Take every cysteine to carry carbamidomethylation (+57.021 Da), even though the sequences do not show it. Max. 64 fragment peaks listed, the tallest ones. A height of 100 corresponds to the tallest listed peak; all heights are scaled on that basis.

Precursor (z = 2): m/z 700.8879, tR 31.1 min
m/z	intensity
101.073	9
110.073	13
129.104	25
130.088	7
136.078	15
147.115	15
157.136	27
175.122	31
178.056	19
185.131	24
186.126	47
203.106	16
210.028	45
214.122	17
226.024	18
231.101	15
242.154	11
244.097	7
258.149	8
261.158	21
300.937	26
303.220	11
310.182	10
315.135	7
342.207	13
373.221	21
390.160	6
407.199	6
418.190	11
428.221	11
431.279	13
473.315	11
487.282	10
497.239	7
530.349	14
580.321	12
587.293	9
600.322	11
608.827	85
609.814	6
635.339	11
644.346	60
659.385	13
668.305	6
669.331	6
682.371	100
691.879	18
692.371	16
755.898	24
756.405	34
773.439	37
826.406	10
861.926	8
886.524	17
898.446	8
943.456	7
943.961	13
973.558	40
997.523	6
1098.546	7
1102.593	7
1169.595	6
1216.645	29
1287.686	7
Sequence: LAGGESLNEVQKR, probability 0.99
Elemental formula: C58H101N19O21; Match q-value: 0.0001; Precursor neutral mass: 1399.761 Da; Residues the ladder does not order: N8-E9
Fragment matches:
- 101.073: imm(Q)
- 157.136: a2
- 175.122: y1
- 185.131: b2
- 242.154: b3
- 244.097: int. NE
- 303.220: y2
- 315.135: int. AGGE
- 428.221: b5
- 431.279: y3
- 487.282: y8++
- 497.239: b6-H2O
- 530.349: y4
- 580.321: y10++
- 608.827: y11++
- 635.339: y12-H2O++
- 644.346: y12++
- 691.879: precursor-H2O++
- 692.371: precursor-NH3++
- 756.405: y6-NH3
- 773.439: y6
- 886.524: y7
- 973.558: y8
- 1102.593: y9
- 1216.645: y11
- 1287.686: y12

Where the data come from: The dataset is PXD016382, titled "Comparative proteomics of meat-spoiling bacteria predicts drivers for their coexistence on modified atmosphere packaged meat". Sample details: material: bacterial cells; medium: meat simulation medium; time: exponential growth phase. The enzyme used for digestion was trypsin. Instrument used: Q Exactive HF-X. Fragmentation used: HCD.